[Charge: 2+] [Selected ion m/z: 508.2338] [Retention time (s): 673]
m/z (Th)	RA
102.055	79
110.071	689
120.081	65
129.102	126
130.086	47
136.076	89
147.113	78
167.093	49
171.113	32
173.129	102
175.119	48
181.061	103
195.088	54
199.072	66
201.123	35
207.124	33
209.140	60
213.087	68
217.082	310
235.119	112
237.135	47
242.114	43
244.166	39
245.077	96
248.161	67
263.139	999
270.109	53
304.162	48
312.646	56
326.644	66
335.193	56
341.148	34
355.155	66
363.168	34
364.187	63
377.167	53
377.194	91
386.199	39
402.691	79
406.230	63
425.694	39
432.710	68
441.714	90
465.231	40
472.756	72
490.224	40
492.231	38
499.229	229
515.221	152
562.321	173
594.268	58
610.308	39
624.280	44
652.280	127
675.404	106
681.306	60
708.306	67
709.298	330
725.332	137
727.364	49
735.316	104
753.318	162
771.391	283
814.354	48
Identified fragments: 102.055 [imm. E] | 110.071 [imm. H] | 120.081 [imm. F] | 217.082 [a2+] | 245.077 [b2+] | 263.139 [y2+] | 326.644 [b6++] | 364.187 [y3+] | 377.167 [b7++] | 377.194 [y7-H2O++] | 386.199 [y7++] | 425.694 [b8++] | 441.714 [y8-H2O++] | 499.229 [parent-H2O++] | 515.221 [b5+] | 624.280 [a6+] | 652.280 [b6+] | 735.316 [b7-H2O+] | 771.391 [y7+]
Best candidate: DEGGRHTPF
Confidence in the match: 0.95
PTMs: none
Chemical formula: C43H62N14O15
Theoretical neutral mass: 1014.4519 Da
Mass error: +1.1 ppm
Matched intensity: 52%
Bonds covered: 5 of 8
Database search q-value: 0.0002
Cleavage: one end was not made by the enzyme

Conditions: The peptides result from digestion with trypsin. Fragmented by HCD.